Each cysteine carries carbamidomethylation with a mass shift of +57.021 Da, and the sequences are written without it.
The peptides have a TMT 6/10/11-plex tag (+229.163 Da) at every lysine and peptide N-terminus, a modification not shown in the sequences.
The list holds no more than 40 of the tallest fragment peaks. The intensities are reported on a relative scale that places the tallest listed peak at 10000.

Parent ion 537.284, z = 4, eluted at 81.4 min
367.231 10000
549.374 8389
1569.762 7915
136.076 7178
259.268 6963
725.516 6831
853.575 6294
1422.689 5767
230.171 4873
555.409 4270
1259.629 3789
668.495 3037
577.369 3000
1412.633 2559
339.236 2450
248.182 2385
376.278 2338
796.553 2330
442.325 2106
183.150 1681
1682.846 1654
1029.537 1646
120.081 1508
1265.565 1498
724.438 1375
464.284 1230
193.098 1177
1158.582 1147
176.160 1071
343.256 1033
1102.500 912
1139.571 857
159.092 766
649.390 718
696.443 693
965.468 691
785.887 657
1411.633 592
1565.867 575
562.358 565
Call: HPLFYTEWTASWK and a sodium ion in place of a proton (+21.982 Da), position not fixed by the fragments - fairly confident, 90%
Neutral mass: 2145.107 Da
Fragment matches: 367.231 [b1]; 549.374 [a3]; 1569.762 [y10]; 136.076 [Imm-Y]; 1422.689 [y9]; 230.171 [whole tag]; 1259.629 [y8]; 577.369 [b3]; 339.236 [a1]; 376.278 [y1]; 1682.846 [y11]; 120.081 [Imm-F]; 724.438 [b4]; 464.284 [b2]; 1158.582 [y7]; 1139.571 [b7]; 159.092 [Imm-W]; 649.390 [y3]; 696.443 [a4]; 562.358 [y2]

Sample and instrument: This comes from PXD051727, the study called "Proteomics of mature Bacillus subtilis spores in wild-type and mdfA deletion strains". This one is from Bacillus subtilis PY79. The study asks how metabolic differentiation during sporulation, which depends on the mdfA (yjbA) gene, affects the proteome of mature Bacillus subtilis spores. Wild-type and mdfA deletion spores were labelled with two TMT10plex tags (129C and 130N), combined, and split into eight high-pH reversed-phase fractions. Experimental condition: strain: PY79; material: mature spores; extract: high pH reversed-phase peptide fraction; fraction: 8. Digestion: trypsin. MS used: Orbitrap Fusion.